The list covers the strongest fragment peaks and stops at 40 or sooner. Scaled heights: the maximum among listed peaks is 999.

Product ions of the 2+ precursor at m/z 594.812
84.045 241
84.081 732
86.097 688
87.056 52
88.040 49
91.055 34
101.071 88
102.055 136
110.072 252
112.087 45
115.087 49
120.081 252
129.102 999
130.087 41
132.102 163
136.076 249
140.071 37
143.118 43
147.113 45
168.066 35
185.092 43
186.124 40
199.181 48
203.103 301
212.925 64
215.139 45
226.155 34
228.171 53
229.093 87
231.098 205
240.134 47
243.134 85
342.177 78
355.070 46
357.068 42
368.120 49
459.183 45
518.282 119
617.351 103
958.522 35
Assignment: TENNIVKEEL
How sure: 99%
Close rivals: n/a
Mods: none; Explained intensity: 51%; Bonds covered: 5 of 9; Taxon: Homo sapiens; Measured neutral mass: 1187.609 Da; Order not fixed by the main ion series: T1-E2, K7-E9
Fragment assignments: 84.081 imm(K-NH3), 86.097 imm(L/I), 203.103 a2, 84.045 imm(E-H2O), 231.098 b2, 132.102 y1, 102.055 imm(E), 518.282 y4, 617.351 y5, 243.134 y2-H2O, 342.177 internal-NNI, 87.056 imm(N), 459.183 b4, 958.522 y8

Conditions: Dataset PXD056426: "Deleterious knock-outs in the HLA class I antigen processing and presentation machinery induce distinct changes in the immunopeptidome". The sample derives from Homo sapiens. Digestion protocol: none (no protease). Data were collected with HCD fragmentation on Q Exactive HF.